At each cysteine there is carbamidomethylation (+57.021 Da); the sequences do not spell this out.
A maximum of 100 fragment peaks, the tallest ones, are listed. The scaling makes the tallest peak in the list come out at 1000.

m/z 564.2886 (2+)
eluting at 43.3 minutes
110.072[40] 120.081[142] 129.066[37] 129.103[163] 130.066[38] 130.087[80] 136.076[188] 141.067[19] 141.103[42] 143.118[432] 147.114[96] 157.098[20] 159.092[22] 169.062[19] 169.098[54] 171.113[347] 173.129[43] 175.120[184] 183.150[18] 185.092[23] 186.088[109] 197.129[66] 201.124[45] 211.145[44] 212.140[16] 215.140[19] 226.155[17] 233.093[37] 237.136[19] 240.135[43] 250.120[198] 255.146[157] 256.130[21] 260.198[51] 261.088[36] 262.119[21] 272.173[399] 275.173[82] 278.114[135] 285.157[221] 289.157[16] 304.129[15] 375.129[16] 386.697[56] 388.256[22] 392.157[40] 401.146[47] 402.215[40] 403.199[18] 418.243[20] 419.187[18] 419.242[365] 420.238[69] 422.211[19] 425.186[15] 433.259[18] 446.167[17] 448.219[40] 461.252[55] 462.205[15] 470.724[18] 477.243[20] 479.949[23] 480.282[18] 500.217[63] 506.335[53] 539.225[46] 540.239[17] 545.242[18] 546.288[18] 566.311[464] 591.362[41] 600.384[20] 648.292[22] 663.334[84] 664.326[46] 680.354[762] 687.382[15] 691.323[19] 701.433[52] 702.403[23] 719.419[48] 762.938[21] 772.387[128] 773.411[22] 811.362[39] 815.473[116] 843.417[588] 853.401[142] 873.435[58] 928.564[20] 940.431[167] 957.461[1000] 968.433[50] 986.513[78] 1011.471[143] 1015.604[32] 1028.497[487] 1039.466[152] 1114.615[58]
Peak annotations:
175.120 → y1 +R
272.173 → y2 +P
419.242 → y3 +F
566.311 → y4 +F
680.354 → y5 +N
843.417 → y6 +Y
422.211 → y6++
957.461 → y7 +N
1028.497 → y8 +A
171.113 → b2 +VA
285.157 → b3 +N
448.219 → b4 +Y
255.146 → y2-NH3
402.215 → y3-NH3
663.334 → y5-NH3
940.431 → y7-NH3
470.724 → y7-NH3++
1011.471 → y8-NH3
545.242 → b5-NH3
691.323 → b6-H2O
143.118 → a2
186.088 → int. AN
250.120 → int. NY-CO
262.119 → int. NF
278.114 → int. NY
392.157 → int. NYN
425.186 → int. YNF
539.225 → int. NYNF
120.081 → imm. F
136.076 → imm. Y
Best hit: VANYNFFPR
Conf.: 99%
PTMs: none
Chemical formula: C54H74N14O13
Protein match: 72 kDa type IV collagenase (MMP2, P08253)
Location: 107-115
Measured neutral mass: 1126.563 Da

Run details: The sample comes from Homo sapiens. Fragmentation method: HCD.